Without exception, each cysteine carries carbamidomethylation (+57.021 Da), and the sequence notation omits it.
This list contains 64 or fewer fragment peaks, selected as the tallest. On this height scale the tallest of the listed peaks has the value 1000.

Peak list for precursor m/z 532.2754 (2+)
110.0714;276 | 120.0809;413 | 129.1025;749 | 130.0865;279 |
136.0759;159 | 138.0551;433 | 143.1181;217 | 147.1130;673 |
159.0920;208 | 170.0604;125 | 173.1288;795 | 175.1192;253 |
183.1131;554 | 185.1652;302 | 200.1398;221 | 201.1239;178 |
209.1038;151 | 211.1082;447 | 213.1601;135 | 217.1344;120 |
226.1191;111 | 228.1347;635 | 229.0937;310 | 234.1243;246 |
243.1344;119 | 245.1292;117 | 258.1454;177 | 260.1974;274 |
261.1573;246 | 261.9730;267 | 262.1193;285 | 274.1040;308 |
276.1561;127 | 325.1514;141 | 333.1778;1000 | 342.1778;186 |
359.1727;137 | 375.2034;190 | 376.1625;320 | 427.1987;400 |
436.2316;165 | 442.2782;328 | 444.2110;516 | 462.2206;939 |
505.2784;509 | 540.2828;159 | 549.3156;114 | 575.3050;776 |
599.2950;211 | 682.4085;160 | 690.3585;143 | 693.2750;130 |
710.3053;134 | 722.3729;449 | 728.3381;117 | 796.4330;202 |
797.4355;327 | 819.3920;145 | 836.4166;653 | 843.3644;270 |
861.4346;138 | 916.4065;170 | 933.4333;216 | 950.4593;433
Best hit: LNNFIEGEK, 50% / LNNFLEGEK, 50%
Precursor neutral mass: 1062.536 Da
Peak identities for the first candidate:
333.1778 y3
462.2206 y4
575.3050 y5
129.1025 y1-18
147.1130 y1
836.4166 y7
228.1347 b2
444.2110 y4-18
722.3729 y6
211.1082 b2-17
950.4593 y8
120.0809 F immonium
376.1625 NNF internal
229.0937 NN internal
262.1193 NF internal
130.0865 y1-17
234.1243 NF-28 internal
200.1398 a2
933.4333 y8-17
375.2034 NFI internal
342.1778 b3
258.1454 y2-18
819.3920 y7-17
325.1514 b3-17
276.1561 y2
243.1344 IE internal

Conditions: The sample under study is from Fusobacterium nucleatum subsp. nucleatum ATCC 23726. Recorded for this sample: strain: ATCC 23726; material: cells; genome: NZ_CP028109.1. Proteolysis was carried out with trypsin. Acquisition: HCD on Orbitrap Fusion.